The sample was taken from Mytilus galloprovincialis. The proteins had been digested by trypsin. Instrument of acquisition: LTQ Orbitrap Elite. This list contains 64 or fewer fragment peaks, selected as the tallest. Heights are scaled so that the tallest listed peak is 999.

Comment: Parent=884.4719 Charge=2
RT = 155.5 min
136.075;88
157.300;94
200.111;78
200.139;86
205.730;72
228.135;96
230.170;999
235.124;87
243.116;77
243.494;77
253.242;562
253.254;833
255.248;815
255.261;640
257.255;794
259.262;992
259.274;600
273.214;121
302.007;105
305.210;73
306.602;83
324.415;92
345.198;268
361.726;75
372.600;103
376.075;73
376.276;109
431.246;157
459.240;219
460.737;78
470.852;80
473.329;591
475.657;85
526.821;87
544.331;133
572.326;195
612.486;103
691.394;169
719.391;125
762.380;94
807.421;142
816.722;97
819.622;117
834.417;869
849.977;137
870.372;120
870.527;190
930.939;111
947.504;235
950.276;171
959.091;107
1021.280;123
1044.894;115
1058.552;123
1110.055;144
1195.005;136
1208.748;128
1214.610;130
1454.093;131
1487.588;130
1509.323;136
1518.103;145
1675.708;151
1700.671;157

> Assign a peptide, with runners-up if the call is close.
[+229.1629]-DNLFDLM[+15.9949]SNPK[+229.1629]
Confidence: near certain
Alternative assignments: none in contention

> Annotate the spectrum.
| m/z | ion |
|---|---|
| 230.170 | cleaved tag |
| 345.198 | b1 |
| 376.276 | y1 |
| 431.246 | a2 |
| 459.240 | b2 |
| 473.329 | y2 |
| 544.331 | a3 |
| 572.326 | b3 |
| 691.394 | a4 |
| 719.391 | b4 |
| 834.417 | b5 |
| 870.527 | y6-64 |
| 947.504 | b6 |

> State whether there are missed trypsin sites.
No site was missed.

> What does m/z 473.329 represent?
The ion at m/z 473.329 is y2, corresponding to the last 2 residues (PK), charge 1+.